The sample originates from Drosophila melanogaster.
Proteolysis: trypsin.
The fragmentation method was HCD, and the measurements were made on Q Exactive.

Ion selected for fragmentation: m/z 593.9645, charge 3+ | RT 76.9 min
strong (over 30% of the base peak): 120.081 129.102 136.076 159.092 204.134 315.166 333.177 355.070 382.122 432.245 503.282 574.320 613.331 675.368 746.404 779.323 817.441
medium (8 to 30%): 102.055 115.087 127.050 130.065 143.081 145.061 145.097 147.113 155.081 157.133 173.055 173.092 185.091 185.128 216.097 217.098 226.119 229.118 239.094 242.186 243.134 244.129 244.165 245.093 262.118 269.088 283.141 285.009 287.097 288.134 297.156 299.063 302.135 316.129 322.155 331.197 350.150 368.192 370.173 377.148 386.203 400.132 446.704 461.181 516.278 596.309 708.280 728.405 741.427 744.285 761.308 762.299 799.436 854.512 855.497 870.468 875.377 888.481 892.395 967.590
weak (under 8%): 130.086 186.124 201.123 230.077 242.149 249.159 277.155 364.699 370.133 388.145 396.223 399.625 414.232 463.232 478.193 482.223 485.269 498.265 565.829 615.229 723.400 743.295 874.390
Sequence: FNDTTEALAAATAAVEGK - high, 99%
Precursor error: +1.7 ppm
Share of listed intensity explained: 57%
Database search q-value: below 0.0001
Neutral mass: 1778.872 Da
Order not shown by the fragments: F1-N2, T5-E6
Ion assignments:
- Imm-F, 120.081
- y1-H2O, 129.102
- y7, 675.368
- y3-H2O, 315.166
- y5, 503.282
- y8, 746.404
- y2, 204.134
- y6, 574.320
- b7, 779.323
- y9, 817.441
- y3, 333.177
- y4, 432.245
- y10, 888.481
- internal AA, 143.081
- b7-H2O, 761.308
- internal AAT, 244.129
- internal AT, 173.092
- b7-NH3, 762.299
- internal AAT-H2O, 226.119
- b2, 262.118
- internal AA-CO, 115.087
- y1, 147.113
- Imm-E, 102.055
- y10-H2O, 870.468
- y9-H2O, 799.436
- b3, 377.148
- internal AT-CO, 145.097
- b6, 708.280
- internal TEA, 302.135
- b8-NH3, 875.377
- internal VE, 229.118
- internal AL, 185.128
- internal AT-H2O, 155.081
- b2-NH3, 245.093
- internal AL-CO, 157.133
- internal VE-CO, 201.123
- b8-H2O, 874.390
- y1-NH3, 130.086
- internal ND, 230.077
- y5-H2O, 485.269
- b4, 478.193
- internal AAV, 242.149
- y2-H2O, 186.124
- y8-H2O++, 364.699
- y4-H2O, 414.232